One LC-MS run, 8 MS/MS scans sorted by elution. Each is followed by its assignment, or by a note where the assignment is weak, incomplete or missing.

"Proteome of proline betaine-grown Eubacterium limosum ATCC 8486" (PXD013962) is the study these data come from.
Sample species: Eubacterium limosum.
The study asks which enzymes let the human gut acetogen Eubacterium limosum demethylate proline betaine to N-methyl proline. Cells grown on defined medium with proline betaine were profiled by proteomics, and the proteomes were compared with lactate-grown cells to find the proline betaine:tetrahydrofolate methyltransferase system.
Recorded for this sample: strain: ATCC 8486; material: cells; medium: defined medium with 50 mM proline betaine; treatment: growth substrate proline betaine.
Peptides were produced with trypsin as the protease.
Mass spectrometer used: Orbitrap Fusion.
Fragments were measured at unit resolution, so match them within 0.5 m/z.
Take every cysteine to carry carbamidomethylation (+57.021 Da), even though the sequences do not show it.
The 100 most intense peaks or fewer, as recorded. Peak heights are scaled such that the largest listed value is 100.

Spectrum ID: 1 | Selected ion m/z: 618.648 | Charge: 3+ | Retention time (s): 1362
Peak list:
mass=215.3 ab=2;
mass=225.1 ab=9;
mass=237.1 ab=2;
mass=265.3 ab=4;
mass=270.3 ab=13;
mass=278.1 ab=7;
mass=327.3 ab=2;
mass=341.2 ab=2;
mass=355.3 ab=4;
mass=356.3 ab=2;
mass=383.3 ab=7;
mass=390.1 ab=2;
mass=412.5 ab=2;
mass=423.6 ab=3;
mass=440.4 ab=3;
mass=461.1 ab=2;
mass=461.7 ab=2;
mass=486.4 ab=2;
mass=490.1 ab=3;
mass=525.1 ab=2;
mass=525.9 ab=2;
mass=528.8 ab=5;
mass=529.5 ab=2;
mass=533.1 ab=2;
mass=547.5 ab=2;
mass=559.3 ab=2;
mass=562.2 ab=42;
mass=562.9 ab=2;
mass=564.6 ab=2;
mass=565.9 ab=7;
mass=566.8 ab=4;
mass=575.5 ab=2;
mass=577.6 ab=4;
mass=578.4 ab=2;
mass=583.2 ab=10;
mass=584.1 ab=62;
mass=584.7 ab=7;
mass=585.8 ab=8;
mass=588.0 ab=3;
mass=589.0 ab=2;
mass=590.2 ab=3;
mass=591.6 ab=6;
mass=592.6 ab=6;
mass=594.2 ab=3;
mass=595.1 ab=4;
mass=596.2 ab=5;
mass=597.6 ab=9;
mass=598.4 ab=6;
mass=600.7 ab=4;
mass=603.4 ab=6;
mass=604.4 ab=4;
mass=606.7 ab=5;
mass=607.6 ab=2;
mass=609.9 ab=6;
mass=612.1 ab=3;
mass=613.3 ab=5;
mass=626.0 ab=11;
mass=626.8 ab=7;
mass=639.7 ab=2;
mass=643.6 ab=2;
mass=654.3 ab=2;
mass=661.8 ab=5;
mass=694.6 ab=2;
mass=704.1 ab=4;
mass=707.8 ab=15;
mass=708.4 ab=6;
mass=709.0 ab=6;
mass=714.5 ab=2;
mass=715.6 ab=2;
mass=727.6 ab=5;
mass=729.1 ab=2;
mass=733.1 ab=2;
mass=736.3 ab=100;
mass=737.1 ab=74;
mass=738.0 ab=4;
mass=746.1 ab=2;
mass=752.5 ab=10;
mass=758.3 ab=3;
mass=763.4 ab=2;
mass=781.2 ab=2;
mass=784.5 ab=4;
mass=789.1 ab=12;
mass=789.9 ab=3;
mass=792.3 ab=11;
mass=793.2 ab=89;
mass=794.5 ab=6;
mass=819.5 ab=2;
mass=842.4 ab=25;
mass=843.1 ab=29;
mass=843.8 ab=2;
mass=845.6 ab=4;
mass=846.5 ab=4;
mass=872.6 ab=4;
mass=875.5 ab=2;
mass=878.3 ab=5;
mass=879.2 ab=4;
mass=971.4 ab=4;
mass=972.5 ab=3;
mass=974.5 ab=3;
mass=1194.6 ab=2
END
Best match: VAVIGYGSQGHAHALN(deam)MK
Confidence: good
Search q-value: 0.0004
Fragment assignments: 278.1 = y2; 714.5 = y6; 1194.6 = y11; 597.6 = y11++; 626.0 = y12++; 707.8 = y13++; 736.3 = y14++; 793.2 = y15++; 842.4 = y16++; 562.2 = y16+++; 270.3 = b3; 383.3 = b4; 440.4 = b5; 603.4 = b6; 875.5 = b9; 789.1 = b16++

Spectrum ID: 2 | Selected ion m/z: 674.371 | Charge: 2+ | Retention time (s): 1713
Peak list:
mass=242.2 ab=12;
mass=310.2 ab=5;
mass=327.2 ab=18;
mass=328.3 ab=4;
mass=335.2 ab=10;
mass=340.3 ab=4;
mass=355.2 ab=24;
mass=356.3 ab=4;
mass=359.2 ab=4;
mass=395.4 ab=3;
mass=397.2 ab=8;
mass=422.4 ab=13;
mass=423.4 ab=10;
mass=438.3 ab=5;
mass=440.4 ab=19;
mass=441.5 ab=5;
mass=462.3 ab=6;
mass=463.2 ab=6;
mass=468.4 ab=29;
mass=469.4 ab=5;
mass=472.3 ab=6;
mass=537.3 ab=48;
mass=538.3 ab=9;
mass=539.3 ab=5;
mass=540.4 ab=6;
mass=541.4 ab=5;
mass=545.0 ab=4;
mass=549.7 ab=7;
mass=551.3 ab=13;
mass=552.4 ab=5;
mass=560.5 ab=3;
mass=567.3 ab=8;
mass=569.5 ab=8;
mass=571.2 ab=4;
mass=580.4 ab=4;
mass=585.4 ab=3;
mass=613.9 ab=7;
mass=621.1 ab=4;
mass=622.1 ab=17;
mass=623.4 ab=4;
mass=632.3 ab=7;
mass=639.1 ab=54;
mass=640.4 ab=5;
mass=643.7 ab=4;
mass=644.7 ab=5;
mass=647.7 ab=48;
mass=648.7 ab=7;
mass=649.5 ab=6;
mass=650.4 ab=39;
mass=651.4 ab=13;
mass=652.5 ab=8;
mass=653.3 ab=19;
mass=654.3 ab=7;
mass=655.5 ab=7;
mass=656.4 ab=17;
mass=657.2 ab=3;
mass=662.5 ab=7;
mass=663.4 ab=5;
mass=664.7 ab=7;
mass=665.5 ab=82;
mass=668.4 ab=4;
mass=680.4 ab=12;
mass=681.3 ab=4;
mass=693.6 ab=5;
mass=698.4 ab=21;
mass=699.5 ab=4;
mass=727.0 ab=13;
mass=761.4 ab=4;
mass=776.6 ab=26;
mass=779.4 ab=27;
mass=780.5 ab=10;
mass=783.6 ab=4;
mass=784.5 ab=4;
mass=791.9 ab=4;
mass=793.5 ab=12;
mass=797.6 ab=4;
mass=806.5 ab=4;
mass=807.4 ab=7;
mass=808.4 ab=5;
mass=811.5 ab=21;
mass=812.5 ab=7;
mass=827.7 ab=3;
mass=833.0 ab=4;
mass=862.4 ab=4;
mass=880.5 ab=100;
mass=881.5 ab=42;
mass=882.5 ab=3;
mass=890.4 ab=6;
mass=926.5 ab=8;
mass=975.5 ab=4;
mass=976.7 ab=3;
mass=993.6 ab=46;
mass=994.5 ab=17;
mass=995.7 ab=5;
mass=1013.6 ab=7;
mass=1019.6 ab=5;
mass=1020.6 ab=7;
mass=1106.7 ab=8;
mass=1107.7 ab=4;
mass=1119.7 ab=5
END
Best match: LGALLTEIN(deam)SSTK
Confidence: firm
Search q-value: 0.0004
Fragment assignments: 335.2 = y3; 422.4 = y4; 537.3 = y5; 650.4 = y6; 779.4 = y7; 880.5 = y8; 993.6 = y9; 1106.7 = y10; 242.2 = b3; 355.2 = b4; 468.4 = b5; 569.5 = b6; 698.4 = b7; 811.5 = b8; 1013.6 = b10; 632.3 = y6-H2O; 761.4 = y7-H2O; 975.5 = y9-H2O; 551.3 = b6-H2O; 680.4 = b7-H2O; 793.5 = b8-H2O; 327.2 = a4; 440.4 = a5; 783.6 = a8; 665.5 = precursor-H2O++; 356.3 = b4 isotope; 469.4 = b5 isotope; 538.3 = y5 isotope; 552.4 = b6-H2O isotope; 651.4 = y6 isotope; 681.3 = b7-H2O isotope; 699.5 = b7 isotope; 780.5 = y7 isotope; 812.5 = b8 isotope; 881.5 = y8 isotope; 994.5 = y9 isotope; 1107.7 = y10 isotope

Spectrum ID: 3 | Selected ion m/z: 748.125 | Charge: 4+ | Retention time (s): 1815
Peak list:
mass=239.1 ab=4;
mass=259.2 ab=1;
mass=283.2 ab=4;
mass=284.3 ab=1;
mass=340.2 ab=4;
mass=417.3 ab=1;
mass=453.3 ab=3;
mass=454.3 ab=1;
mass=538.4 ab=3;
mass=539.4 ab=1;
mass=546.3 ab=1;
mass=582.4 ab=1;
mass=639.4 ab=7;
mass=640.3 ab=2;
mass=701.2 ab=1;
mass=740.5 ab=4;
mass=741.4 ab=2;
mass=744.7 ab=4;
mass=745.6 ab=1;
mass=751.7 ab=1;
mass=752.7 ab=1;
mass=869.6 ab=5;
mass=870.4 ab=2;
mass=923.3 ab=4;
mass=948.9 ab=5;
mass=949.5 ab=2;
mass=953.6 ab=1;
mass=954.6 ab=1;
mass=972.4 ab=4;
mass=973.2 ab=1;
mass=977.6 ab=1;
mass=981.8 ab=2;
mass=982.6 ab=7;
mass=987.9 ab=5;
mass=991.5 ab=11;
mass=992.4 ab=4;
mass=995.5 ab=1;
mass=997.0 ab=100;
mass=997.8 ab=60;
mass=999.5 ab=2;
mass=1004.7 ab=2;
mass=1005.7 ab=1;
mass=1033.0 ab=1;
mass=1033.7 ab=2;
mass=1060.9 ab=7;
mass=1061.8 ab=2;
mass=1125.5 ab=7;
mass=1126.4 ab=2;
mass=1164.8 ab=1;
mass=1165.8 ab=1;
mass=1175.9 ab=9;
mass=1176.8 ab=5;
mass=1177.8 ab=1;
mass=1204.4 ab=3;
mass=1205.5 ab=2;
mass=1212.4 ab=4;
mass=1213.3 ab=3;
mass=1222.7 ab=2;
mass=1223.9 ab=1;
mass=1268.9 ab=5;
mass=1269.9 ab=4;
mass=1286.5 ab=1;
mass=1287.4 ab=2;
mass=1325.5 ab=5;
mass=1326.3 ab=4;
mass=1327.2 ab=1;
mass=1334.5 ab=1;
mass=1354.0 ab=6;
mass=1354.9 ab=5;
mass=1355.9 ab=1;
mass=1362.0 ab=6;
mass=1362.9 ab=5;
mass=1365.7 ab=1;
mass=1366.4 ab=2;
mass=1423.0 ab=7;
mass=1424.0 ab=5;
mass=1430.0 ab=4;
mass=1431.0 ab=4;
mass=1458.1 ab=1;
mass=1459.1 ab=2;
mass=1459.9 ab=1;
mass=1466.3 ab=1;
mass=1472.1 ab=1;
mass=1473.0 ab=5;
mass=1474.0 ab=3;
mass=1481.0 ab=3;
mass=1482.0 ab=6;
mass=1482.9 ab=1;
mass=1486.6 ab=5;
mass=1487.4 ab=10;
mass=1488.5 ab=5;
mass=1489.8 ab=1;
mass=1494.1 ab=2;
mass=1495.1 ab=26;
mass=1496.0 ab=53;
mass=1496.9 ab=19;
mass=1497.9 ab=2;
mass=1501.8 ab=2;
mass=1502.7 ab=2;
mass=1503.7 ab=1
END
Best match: GAHGIEGTEAGYPPFSALGITNVADETGKK selected as M+2
Confidence: speculative
Fragment assignments: 1175.9 = y11; 1004.7 = y19++; 283.2 = b6++; 1125.5 = b12-H2O; 1126.4 = b12-H2O isotope; 1176.8 = y11 isotope

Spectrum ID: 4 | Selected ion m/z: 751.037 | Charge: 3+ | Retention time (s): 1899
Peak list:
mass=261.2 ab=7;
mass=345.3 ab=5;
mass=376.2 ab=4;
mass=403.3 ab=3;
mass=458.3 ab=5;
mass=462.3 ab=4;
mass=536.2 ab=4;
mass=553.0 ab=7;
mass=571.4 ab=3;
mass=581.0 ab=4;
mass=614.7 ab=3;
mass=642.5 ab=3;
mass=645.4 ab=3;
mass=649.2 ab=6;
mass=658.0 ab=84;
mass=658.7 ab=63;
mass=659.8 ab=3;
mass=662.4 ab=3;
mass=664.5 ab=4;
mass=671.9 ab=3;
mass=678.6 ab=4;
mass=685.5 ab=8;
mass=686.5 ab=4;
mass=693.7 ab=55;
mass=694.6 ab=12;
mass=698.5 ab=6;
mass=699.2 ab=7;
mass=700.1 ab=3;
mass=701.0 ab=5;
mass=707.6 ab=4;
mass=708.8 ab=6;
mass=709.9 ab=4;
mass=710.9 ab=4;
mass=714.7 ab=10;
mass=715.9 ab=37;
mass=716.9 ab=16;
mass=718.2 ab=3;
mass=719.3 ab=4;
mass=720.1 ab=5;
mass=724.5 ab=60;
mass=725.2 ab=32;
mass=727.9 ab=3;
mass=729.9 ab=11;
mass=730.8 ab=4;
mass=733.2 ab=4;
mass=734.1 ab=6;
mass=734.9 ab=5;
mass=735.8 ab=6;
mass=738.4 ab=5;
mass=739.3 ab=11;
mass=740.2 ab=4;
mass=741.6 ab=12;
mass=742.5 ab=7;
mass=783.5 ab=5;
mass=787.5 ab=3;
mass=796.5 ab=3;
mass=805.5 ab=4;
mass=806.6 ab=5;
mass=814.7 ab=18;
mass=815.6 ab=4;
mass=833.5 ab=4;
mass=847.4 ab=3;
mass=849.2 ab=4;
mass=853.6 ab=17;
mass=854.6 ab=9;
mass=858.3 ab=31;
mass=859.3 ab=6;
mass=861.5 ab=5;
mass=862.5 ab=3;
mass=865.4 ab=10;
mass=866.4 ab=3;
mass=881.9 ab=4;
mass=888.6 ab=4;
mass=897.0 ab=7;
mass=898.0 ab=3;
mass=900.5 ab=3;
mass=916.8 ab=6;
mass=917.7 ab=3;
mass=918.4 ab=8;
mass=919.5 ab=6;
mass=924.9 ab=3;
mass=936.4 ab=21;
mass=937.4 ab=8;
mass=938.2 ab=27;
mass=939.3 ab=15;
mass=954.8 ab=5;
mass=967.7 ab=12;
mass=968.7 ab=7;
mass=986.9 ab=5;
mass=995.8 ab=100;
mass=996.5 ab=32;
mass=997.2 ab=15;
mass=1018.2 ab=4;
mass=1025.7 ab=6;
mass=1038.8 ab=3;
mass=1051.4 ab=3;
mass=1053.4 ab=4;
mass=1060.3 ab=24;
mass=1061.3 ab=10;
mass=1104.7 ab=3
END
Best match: MEDCSELAPLHNPANLIGIR selected as M+1
Confidence: firm
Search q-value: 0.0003
Fragment assignments: 345.3 = y3; 458.3 = y4; 571.4 = y5; 685.5 = y6; 853.6 = y8; 967.7 = y9; 1104.7 = y10; 658.0 = y12++; 693.7 = y13++; 814.7 = y15++; 858.3 = y16++; 938.2 = y17++; 995.8 = y18++; 1060.3 = y19++; 261.2 = b2; 376.2 = b3; 536.2 = b4; 865.4 = b7; 936.4 = b8; 686.5 = y6 isotope; 854.6 = y8 isotope; 866.4 = b7 isotope; 937.4 = b8 isotope; 968.7 = y9 isotope

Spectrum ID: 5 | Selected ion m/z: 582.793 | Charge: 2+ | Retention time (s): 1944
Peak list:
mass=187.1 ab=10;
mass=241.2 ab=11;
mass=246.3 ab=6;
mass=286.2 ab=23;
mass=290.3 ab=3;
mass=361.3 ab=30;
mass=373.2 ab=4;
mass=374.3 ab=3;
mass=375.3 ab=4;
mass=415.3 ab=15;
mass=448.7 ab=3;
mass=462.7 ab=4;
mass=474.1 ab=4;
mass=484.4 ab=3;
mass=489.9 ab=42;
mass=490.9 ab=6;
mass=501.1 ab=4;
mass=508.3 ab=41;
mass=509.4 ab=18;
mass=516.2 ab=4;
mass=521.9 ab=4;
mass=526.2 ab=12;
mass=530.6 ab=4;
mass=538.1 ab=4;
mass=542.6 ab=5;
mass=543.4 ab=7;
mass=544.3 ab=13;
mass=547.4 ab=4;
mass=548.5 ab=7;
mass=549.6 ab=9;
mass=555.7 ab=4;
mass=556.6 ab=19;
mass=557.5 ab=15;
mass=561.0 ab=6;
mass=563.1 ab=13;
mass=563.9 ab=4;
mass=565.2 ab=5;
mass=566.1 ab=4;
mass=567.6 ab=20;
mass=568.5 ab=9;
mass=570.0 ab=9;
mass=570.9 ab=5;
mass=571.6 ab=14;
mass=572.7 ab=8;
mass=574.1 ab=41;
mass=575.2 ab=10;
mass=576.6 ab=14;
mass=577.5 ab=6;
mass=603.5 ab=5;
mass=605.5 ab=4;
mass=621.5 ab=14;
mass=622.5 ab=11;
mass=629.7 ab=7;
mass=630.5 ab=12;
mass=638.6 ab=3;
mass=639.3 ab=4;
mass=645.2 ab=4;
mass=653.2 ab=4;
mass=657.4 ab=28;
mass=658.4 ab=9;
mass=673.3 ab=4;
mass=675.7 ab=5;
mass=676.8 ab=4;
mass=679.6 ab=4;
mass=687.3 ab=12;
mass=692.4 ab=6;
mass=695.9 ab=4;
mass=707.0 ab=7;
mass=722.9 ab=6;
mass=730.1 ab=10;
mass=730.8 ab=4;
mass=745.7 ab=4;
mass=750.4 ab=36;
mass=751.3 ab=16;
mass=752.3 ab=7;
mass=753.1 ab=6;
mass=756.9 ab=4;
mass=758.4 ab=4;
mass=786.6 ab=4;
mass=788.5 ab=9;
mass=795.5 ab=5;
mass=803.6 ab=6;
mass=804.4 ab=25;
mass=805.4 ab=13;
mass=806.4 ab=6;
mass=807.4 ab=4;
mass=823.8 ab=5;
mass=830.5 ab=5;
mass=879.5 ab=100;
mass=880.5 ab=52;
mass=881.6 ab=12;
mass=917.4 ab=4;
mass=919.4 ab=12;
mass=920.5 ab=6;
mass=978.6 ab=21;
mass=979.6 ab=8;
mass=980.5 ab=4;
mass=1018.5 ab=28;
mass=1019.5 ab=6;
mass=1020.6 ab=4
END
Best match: N(deam)AVEEIFDVK
Confidence: firm
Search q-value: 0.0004
Fragment assignments: 246.3 = y2; 361.3 = y3; 508.3 = y4; 621.5 = y5; 750.4 = y6; 879.5 = y7; 978.6 = y8; 489.9 = y8++; 187.1 = b2; 286.2 = b3; 415.3 = b4; 544.3 = b5; 657.4 = b6; 804.4 = b7; 919.4 = b8; 1018.5 = b9; 603.5 = y5-H2O; 526.2 = b5-H2O; 639.3 = b6-H2O; 574.1 = precursor-H2O++; 509.4 = y4 isotope; 658.4 = b6 isotope; 751.3 = y6 isotope; 805.4 = b7 isotope; 880.5 = y7 isotope; 920.5 = b8 isotope; 979.6 = y8 isotope; 1019.5 = b9 isotope

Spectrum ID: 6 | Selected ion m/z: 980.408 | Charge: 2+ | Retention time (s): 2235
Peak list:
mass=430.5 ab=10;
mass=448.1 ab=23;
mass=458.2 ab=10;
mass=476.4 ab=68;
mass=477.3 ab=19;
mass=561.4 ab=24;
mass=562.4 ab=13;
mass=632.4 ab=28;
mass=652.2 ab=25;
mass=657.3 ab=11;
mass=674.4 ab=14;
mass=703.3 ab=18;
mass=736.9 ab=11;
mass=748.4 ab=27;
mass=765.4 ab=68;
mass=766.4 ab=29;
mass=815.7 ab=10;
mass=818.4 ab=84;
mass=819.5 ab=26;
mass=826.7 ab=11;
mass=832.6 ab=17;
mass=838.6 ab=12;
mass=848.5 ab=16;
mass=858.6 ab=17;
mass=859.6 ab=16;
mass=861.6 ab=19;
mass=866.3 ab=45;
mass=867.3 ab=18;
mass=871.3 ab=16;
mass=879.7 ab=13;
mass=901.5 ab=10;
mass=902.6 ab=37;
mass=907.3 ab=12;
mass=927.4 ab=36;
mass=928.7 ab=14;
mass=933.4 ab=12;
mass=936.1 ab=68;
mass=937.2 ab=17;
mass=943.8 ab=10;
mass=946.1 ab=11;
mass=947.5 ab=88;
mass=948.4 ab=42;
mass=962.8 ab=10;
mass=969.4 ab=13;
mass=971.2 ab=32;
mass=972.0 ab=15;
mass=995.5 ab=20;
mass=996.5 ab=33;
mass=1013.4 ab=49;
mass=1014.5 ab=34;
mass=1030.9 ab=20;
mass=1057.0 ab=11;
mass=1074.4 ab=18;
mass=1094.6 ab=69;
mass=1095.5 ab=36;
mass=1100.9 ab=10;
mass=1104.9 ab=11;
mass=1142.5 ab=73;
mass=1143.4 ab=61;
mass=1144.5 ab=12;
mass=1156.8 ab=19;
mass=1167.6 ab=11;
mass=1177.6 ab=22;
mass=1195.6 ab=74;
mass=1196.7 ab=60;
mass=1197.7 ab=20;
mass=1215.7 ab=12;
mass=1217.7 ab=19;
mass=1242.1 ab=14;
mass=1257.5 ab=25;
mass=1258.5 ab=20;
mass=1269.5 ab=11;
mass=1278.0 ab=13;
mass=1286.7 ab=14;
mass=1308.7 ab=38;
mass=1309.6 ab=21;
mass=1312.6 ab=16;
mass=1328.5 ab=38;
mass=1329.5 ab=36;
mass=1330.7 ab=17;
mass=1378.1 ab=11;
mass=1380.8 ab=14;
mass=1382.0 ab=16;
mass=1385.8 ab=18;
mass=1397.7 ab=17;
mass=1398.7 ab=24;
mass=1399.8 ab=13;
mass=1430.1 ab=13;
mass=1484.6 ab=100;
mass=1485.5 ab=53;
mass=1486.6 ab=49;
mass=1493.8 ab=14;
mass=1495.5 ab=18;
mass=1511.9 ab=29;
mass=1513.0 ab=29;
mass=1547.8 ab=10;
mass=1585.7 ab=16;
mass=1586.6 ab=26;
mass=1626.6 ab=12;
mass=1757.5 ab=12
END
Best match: CMNDMLTFEDAGVTN(deam)GLA
Confidence: good
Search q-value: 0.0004
Fragment assignments: 476.4 = y5; 632.4 = y7; 703.3 = y8; 818.4 = y9; 947.5 = y10; 1094.6 = y11; 1195.6 = y12; 1308.7 = y13; 652.2 = b5; 765.4 = b6; 866.3 = b7; 1013.4 = b8; 1142.5 = b9; 1257.5 = b10; 1328.5 = b11; 1484.6 = b13; 1585.7 = b14; 1177.6 = y12-H2O; 748.4 = b6-NH3; 848.5 = b7-H2O; 995.5 = b8-H2O; 971.2 = precursor-H2O++; 477.3 = y5 isotope; 766.4 = b6 isotope; 819.5 = y9 isotope; 867.3 = b7 isotope; 948.4 = y10 isotope; 1014.5 = b8 isotope; 1095.5 = y11 isotope; 1143.4 = b9 isotope; 1196.7 = y12 isotope; 1258.5 = b10 isotope; 1309.6 = y13 isotope; 1329.5 = b11 isotope; 1485.5 = b13 isotope

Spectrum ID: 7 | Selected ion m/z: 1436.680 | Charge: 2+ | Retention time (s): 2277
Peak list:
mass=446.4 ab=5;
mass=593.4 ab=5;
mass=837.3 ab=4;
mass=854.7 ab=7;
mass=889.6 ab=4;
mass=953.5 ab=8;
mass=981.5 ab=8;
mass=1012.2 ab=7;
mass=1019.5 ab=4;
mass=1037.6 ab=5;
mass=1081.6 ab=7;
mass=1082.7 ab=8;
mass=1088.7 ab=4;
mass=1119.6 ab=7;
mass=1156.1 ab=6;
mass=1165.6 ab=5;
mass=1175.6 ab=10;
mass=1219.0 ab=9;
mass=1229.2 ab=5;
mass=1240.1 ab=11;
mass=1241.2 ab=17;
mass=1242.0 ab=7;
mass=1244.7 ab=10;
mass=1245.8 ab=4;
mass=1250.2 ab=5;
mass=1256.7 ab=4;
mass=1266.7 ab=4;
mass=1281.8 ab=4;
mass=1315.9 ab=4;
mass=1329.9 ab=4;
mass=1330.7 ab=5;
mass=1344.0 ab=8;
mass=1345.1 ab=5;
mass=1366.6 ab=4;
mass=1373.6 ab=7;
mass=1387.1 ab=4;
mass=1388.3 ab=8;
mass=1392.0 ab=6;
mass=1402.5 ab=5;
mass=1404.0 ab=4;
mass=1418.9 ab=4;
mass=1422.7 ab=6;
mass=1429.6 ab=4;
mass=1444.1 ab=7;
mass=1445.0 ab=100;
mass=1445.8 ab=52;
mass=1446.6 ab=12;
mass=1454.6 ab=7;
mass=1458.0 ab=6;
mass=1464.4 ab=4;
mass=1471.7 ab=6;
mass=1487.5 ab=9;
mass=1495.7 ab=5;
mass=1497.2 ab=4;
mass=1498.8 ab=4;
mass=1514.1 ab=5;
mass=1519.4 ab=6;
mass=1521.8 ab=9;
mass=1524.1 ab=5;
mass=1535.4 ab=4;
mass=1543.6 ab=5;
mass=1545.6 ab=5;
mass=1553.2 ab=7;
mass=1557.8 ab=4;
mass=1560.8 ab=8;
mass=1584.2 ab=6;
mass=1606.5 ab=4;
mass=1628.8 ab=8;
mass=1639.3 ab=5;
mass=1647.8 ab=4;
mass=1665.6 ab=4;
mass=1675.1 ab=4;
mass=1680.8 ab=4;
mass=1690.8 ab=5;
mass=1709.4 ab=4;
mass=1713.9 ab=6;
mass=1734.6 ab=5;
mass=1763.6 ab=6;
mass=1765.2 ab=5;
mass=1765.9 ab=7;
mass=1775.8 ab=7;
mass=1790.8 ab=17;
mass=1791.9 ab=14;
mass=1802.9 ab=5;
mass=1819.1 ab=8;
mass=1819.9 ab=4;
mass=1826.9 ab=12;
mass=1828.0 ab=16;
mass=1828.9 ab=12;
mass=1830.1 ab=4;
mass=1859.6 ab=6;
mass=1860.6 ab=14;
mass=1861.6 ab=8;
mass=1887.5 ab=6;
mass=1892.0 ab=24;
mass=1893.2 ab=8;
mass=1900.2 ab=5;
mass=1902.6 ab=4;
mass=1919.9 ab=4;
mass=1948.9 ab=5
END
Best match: ATEENIPIITTEMNAYQVCTFLGEK
Confidence: good
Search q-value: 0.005
Fragment assignments: 446.4 = y4; 593.4 = y5; 953.5 = y8; 1081.6 = y9; 1244.7 = y10; 1429.6 = y12; 1560.8 = y13; 1790.8 = y15; 1892.0 = y16; 981.5 = b9; 1082.7 = b10; 1557.8 = b14; 1628.8 = b15; 1791.9 = b16; 1919.9 = b17; 1165.6 = b11-H2O; 1245.8 = y10 isotope; 1893.2 = y16 isotope

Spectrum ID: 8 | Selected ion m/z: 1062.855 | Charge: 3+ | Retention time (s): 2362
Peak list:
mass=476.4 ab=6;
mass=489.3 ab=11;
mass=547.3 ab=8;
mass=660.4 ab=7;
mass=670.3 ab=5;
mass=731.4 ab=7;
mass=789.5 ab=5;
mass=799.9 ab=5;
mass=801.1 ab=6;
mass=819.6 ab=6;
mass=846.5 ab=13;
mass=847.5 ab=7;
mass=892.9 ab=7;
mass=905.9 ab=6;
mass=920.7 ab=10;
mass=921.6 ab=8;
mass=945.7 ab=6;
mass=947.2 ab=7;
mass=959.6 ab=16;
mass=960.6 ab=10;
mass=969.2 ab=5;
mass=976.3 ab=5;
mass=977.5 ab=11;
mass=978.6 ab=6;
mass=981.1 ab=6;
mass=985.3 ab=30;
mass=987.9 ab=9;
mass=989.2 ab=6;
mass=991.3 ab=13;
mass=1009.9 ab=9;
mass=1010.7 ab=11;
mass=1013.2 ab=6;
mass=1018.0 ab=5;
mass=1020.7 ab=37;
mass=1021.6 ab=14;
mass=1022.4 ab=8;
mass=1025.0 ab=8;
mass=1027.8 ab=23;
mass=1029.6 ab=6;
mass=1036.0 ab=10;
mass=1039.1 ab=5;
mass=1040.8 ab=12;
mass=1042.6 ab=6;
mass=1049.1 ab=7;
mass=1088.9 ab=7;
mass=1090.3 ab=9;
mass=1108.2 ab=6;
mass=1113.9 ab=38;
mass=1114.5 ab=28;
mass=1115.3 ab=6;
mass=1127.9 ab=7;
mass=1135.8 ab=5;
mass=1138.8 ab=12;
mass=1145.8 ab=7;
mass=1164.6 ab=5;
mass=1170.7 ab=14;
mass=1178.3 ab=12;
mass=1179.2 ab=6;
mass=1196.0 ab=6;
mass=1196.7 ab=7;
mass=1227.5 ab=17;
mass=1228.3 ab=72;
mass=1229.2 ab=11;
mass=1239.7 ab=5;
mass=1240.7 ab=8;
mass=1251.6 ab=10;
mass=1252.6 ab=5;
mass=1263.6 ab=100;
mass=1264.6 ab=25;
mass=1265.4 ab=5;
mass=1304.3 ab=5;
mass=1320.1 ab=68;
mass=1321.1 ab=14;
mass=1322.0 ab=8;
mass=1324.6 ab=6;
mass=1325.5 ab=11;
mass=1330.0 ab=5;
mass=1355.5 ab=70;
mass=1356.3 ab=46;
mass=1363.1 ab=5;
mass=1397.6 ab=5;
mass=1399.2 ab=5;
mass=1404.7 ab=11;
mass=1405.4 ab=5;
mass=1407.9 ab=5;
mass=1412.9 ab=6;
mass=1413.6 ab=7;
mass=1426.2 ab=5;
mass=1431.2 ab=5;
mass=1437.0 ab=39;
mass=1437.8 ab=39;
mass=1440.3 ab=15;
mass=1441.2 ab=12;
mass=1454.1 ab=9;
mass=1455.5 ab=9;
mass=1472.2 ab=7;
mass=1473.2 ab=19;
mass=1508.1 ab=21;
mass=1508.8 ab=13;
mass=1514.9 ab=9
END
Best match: VAAAYAIADLVSAEELN(deam)EDYVMPSPFDKR selected as M+1
Confidence: good
Fragment assignments: 977.5 = y8; 489.3 = y8++; 1239.7 = y10; 985.3 = y16++; 1020.7 = y17++; 1113.9 = y19++; 1228.3 = y21++; 1263.6 = y22++; 1320.1 = y23++; 1355.5 = y24++; 1437.0 = y25++; 1473.2 = y26++; 1508.1 = y27++; 476.4 = b5; 660.4 = b7; 959.6 = b10; 1145.8 = b12; 846.5 = y7 or b9; 1170.7 = y20++ or b22++; 960.6 = b10 isotope; 978.6 = y8 isotope